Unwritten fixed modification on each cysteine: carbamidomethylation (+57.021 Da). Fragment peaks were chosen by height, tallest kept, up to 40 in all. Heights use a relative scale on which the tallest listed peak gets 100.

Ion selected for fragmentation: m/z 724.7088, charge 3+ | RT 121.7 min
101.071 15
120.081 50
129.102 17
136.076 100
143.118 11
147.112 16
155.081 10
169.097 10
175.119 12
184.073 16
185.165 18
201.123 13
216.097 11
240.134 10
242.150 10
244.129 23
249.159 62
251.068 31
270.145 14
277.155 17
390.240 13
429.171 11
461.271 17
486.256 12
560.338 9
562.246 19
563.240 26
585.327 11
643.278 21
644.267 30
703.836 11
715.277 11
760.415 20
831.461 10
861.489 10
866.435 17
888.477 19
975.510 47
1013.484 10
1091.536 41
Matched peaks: y1 = 147.112, y4 = 390.240, y5 = 461.271, y6 = 560.338, y8 = 760.415, y9 = 831.461, y10 = 888.477, y11 = 975.510, b5 = 486.256, b6 = 585.327, b11 = 1013.484, y1-H2O = 129.102, a2 = 185.165, internal SGA = 216.097, internal GSV = 244.129
What it could be:
1. VLDSAVGAANDAISGAAEVAGSVK (confidence 90%)
Modified residues: none | Chemical formula: C91H154N26O35 | Monoisotopic mass: 2171.1070 Da | Matched intensity: 31% | Cleavages seen: 11 of 23 | Source protein: Plastid lipid-associated protein/fibrillin conserved domain-containing protein (D9Q98_000216, A0A9D4Z1C5) | Order not fixed by the main ion series: V1-A5, G7-D11, A12-I13, A17-E18, G21-V23

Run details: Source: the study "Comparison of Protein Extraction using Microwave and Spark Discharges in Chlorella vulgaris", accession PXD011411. Derived from Chlorella vulgaris. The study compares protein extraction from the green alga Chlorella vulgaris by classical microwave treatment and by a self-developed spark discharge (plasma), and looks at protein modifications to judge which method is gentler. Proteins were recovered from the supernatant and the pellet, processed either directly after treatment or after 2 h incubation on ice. Recorded for this sample: material: whole cells; treatment: spark discharge; extract: pellet; time: directly processed. Digestion enzyme: trypsin. Measured on Q Exactive (HCD).